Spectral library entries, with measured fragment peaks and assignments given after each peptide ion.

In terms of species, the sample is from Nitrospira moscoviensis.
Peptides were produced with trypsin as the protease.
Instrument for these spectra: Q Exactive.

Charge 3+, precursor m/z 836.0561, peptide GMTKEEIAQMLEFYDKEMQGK
988.472 100% <b(9)>
1145.523 93% <y(9)>
998.456 92% <y(8)>
204.133 88% <y(2)>
1274.569 87% <y(10)>
720.368 77% <y(6)>
230.149 76% <internal TK>
789.376 69% <b(7)>
592.274 68% <y(5)>
860.411 66% <b(8)>
200.102 65% <internal AQ>
463.230 62% <y(4)>
676.296 56% <b(6)>
1387.649 46% <y(11)>
189.069 45% <b(2)>
243.132 44% <internal EI>
1119.511 43% <b(10)>
332.192 41% <y(3)>
315.163 37% <y(3)-NH3>
573.264 37% <y(9)^2+>
547.254 35% <b(5)>
217.136 34%
314.181 33% <y(3)-H2O>
212.138 32% <internal TK-H2O>
259.090 30% <internal EE>
1518.691 27% <y(12)>
372.176 24% <internal EEI>
260.105 24% <internal QM>
800.419 23%
374.171 23% <internal MLE>
494.739 23% <b(9)^2+>
313.184 23% <internal IAQ>
215.138 23% <internal EI-CO>
331.142 22% <internal AQM>
1257.557 22% <y(10)-H2O 13C>
240.134 22%
186.122 21% <y(2)-H2O>
794.326 21%
499.733 21% <y(8)^2+>
1256.554 21% <y(10)-H2O>
Conf.: high

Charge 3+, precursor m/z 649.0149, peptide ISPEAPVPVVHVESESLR
626.334 100% <y(11)^2+>
227.101 68% <internal PE>
199.107 39% <internal PE-CO>
298.138 38% <internal PEA>
1251.661 37% <y(11)>
956.472 33% <y(8)>
197.127 31% <internal PV>
819.415 30% <y(7)>
169.133 29% <internal PV-CO>
720.347 21% <y(6)>
478.742 18% <y(8)^2+>
528.275 14% <y(9)^2+>
1055.541 14% <y(9)>
201.122 14% <b(2)>
760.415 13% <y(14)^2+ 13C>
759.911 13% <y(14)^2+>
169.096 12% <internal AP>
724.396 12% <y(13)^2+>
296.195 12% <internal VPV>
173.127 11% <a(2)>
175.118 11% <y(1)>
591.306 11% <y(5)>
494.259 9% <internal PEAPV>
229.117 9% <internal VE>
826.499 9%
314.133 8% <internal SPE>
147.112 7%
237.133 7% <internal VH>
318.143 6%
675.868 6% <y(12)^2+>
862.443 6%
433.254 6% <internal PVVH>
185.091 6% <internal SP>
385.170 6% <internal SPEA>
375.232 5% <y(3)>
393.248 5% <internal PVPV>
582.314 5%
136.075 5%
1350.737 5% <y(12)>
268.164 5% <internal APV>
Conf.: high

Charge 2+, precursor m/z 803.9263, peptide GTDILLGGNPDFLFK
274.102 100% <b(3)>
256.092 93% <b(3)-H2O>
994.492 74% <y(9)>
129.102 71% <y(1)-H2O>
359.191 71% <a(4)>
387.185 69% <b(4)>
201.122 63% <internal DI-CO>
147.112 54% <y(1)>
120.080 52% <F immonium>
136.075 50%
766.409 49% <y(6)>
1107.571 47% <y(10)>
141.065 43% <b(2)-H2O>
294.179 40% <y(2)>
199.180 39% <internal IL-CO>
229.115 37% <internal DI>
455.250 37%
227.174 36% <internal IL>
554.331 36% <y(4)>
360.154 34% <internal PDF>
342.165 32%
213.085 30% <internal PD>
130.064 29%
130.085 28% <y(1)-NH3>
175.118 27%
500.270 27% <b(5)>
472.277 26% <a(5)>
369.175 24% <b(4)-H2O>
211.142 23%
482.261 22% <b(5)-H2O>
454.263 22%
684.297 22%
473.236 20% <internal PDFL>
701.331 20%
183.148 20%
341.181 19%
407.265 18% <y(3)>
159.076 18% <b(2)>
171.112 17% <internal LG>
1220.679 17%
Conf.: high

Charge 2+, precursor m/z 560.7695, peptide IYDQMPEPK
86.097 100% <L/I immonium>
136.075 60% <Y immonium>
129.102 37% <y(1)-H2O>
244.164 33% <y(2)>
220.925 23%
249.158 22% <a(2)>
349.979 19%
84.081 18% <K-NH3 immonium>
175.118 18%
147.112 14% <y(1)>
470.258 13% <y(4)>
110.071 12%
101.071 12% <Q immonium>
487.286 10%
844.375 10% <y(7)>
233.129 9%
747.418 9%
84.045 9% <E-H2O immonium>
695.319 9%
244.092 8% <internal DQ>
130.086 8% <y(1)-NH3>
694.314 7%
473.323 6%
275.207 6%
213.086 6%
169.133 6%
226.154 6% <y(2)-H2O>
183.149 6%
550.801 6%
646.374 6%
120.081 6%
903.509 6%
1007.428 5%
544.306 5%
601.300 5% <y(5)>
693.311 5%
746.416 4%
197.128 4%
673.348 4%
235.144 4%
Conf.: high

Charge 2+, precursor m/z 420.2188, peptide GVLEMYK
129.102 100% <a(2)>
86.097 62% <L/I immonium>
72.081 36% <V immonium>
173.128 22%
136.075 20% <Y immonium>
243.133 19% <internal LE>
147.112 18% <y(1)>
310.174 15% <y(2)>
157.097 13% <b(2)>
84.081 10% <K-NH3 immonium>
441.214 10% <y(3)>
70.066 8%
683.341 7% <y(5)>
130.086 7% <y(1)-NH3>
570.257 6% <y(4)>
175.118 6%
215.138 6% <internal LE-CO>
303.212 5%
72.011 5%
279.096 5%
101.071 5%
74.060 5%
120.080 5%
267.116 4%
374.172 4% <internal LEM>
104.053 4% <M immonium>
552.246 3% <y(4)-H2O>
261.088 3% <internal EM>
84.045 3% <E-H2O immonium>
233.093 3% <internal EM-CO>
117.066 3%
378.167 3%
187.143 3%
312.176 3%
201.123 3%
260.196 2%
292.164 2% <y(2)-H2O>
99.055 2%
475.258 2%
155.117 2%
Conf.: high

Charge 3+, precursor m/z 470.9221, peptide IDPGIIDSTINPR
155.081 100% <internal PG>
499.296 98% <y(4)>
268.165 88% <internal PGI>
386.214 74% <y(3)>
426.799 72%
175.118 69% <y(1)>
381.798 63%
272.171 62% <y(2)>
229.117 56% <b(2)>
802.397 52% <y(7)>
496.274 50% <b(5)>
438.774 49%
201.122 49% <a(2)>
255.144 47% <y(2)-NH3>
110.071 43%
129.102 43%
383.190 41% <b(4)>
687.372 39% <y(6)>
363.786 38%
136.076 37%
120.081 36%
270.107 35% <internal DPG>
384.807 34%
183.112 33%
240.169 32%
369.186 24% <y(3)-NH3>
600.338 23% <y(5)>
810.055 20%
353.254 20%
117.054 20%
99.044 19%
651.342 19%
102.056 18%
172.108 18%
489.806 18%
197.129 18%
679.107 17%
456.787 16%
127.086 16% <internal PG-CO>
381.842 16%
Conf.: high